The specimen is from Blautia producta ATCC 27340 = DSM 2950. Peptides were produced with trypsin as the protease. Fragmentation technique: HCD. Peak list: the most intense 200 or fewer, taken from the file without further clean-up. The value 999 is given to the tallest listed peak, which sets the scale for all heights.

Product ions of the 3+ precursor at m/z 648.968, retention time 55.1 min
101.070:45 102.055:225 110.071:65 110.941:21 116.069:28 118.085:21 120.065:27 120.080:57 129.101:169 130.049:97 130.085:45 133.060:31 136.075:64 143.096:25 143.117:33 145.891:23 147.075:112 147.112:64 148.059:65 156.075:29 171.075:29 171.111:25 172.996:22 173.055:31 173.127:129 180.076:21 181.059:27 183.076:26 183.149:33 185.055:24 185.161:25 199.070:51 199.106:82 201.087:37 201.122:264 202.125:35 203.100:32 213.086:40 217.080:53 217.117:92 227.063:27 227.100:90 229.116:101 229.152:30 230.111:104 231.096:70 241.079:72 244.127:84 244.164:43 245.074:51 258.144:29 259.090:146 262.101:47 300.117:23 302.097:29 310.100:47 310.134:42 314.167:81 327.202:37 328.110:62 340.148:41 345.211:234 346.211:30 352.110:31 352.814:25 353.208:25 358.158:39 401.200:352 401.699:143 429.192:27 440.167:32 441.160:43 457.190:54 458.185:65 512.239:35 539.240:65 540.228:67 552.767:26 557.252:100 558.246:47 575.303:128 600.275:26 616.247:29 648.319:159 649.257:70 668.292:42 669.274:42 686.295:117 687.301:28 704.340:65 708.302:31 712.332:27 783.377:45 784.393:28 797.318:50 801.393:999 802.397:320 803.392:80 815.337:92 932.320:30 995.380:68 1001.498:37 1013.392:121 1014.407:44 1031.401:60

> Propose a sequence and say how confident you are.
QAEEVEEESIPETEPTK
How sure: 99%

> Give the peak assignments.
101.070: a1 | 102.055: immonium E | 116.069: y2-17^2 | 129.101: y1-18 | 130.085: y1-17 | 147.112: y1 | 171.111: int. PT-28 | 173.127: int. SI-28 | 183.076: b2-17 | 199.070: int. ES-18 | 199.106: int. PT | 201.087: int. AE | 201.122: int. SI | 202.125: int. SI isotope | 203.100: int. ET-28 | 213.086: int. ET-18 | 217.080: int. ES | 227.100: int. PE | 229.116: y4-17^2 | 231.096: int. ET | 241.079: int. EE-18 | 259.090: int. EE | 327.202: y3-18 | 340.148: int. EEV-18 | 345.211: y3 | 346.211: y3 isotope | 358.158: int. EEV | 401.200: y7^2 | 401.699: y7^2 isotope | 429.192: int. AEEV | 441.160: b4-17 | 457.190: int. PETE | 458.185: b4 | 539.240: b5-18 | 540.228: b5-17 | 557.252: b5 | 575.303: y5 | 669.274: b6-17 | 686.295: b6 | 687.301: b6 isotope | 704.340: y6 | 783.377: y7-18 | 797.318: b7-18 | 801.393: y7 | 802.397: y7 isotope | 815.337: b7 | 1013.392: b9-18 | 1031.401: b9

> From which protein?
Phage protein (GXM18_17895, A0ABX6JED9), residues 35 to 51.